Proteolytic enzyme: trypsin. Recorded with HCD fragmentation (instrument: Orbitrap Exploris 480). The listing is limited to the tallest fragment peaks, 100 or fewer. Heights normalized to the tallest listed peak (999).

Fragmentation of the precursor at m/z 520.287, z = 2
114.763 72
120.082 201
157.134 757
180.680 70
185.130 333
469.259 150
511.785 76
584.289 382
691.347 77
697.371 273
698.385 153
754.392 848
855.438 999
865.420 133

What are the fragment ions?
469.26 → y3
584.29 → y4
697.37 → y5
754.39 → y6
855.44 → y7
185.13 → b2
157.13 → a2
120.08 → imm(F)

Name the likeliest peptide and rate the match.
ALTGIDRFF 99%

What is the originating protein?
Carbamoyl phosphate synthase large chain (carB, A0A1M6BTE4, Desulfofundulus thermosubterraneus), residues 448 to 456.

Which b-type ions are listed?
b2.

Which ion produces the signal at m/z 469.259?
The signal at m/z 469.259 is annotated y3: the last 3 residues (RFF), charge 1+.